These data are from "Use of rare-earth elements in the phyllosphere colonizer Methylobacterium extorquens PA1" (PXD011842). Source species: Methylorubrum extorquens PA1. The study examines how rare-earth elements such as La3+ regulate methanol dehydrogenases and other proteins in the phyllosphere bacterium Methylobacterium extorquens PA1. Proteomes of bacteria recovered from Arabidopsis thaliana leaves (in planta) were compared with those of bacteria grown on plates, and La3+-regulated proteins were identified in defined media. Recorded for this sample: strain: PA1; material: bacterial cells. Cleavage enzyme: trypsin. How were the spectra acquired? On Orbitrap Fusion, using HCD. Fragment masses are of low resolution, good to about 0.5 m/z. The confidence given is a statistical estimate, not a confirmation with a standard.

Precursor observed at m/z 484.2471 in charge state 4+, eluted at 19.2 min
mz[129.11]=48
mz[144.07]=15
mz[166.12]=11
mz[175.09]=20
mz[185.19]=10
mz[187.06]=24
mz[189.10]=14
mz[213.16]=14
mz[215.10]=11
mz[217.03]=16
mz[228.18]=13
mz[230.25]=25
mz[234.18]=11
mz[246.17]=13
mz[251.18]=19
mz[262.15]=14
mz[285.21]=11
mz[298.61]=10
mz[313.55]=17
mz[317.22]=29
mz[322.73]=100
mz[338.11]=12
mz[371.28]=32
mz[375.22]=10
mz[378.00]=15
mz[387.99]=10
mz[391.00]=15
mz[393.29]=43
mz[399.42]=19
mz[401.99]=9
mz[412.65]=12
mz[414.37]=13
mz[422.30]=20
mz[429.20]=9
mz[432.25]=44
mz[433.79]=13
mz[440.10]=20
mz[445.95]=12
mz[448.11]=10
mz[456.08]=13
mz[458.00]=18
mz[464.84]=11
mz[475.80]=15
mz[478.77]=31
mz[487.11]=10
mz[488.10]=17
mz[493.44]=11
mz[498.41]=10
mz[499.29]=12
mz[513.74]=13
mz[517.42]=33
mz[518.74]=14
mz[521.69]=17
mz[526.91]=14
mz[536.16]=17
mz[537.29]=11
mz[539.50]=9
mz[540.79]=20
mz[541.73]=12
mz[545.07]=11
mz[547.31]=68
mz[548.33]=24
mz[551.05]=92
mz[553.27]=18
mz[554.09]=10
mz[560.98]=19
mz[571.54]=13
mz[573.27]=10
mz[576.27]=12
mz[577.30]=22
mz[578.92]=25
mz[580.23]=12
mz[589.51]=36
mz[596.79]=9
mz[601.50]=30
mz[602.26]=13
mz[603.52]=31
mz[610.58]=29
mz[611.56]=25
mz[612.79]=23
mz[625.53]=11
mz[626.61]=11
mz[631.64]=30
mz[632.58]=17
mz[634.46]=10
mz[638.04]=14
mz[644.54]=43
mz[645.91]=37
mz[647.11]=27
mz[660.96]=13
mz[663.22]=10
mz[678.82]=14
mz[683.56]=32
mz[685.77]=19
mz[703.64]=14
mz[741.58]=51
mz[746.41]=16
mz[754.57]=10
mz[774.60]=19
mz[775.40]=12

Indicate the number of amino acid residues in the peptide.
Residues: 19.

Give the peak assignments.
- 175.09: y1
- 246.17: y2
- 317.22: y3
- 432.25: y4
- 547.31: y5
- 644.54: y6
- 660.96: y13++
- 517.42: b5
- 645.91: b13++
- 228.18: y2-H2O
- 429.20: b4-NH3
- 499.29: b5-H2O
- 601.50: b12-H2O++
- 189.10: a2
- 548.33: y5 13C

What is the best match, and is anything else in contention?
SETKAPPPRAPSAPDDAAR, very high

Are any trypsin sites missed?
The chain stayed uncut after K4 and R9, which makes 2.

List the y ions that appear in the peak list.
y1, y2, y3, y4, y5, y6 and y13.

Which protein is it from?
Dihydrolipoyllysine-residue succinyltransferase component of 2-oxoglutarate dehydrogenase complex (odhB, A0AAX3WJI1), residues 194 to 212 (not unique: other genes encoding it, 2).